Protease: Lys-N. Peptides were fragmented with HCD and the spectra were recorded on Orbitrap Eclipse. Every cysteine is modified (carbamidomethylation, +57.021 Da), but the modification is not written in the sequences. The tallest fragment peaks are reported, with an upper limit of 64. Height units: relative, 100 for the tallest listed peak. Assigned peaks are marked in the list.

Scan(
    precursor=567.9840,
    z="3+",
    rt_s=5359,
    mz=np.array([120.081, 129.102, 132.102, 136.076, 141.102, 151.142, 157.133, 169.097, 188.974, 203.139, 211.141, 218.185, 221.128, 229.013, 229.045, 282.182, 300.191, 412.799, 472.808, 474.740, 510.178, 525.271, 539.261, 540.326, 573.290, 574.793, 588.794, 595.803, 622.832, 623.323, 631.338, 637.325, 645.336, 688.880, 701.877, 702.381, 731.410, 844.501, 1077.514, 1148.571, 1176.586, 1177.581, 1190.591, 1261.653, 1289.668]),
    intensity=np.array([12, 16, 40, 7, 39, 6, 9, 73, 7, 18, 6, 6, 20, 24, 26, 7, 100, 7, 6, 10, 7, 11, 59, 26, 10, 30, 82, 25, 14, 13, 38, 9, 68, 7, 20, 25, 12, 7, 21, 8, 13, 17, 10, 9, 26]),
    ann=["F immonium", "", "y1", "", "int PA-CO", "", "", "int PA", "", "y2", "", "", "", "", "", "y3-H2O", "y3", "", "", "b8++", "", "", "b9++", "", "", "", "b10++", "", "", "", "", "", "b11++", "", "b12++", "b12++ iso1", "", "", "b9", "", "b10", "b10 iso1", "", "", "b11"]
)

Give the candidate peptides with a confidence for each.
1. KRFGLEGCEVLIPAL 99%

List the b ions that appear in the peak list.
b8, b9, b10, b11 and b12.

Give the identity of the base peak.
At m/z 300.191: y3, corresponding to the last 3 residues (PAL), charge 1+.

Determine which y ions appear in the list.
y1, y2 and y3.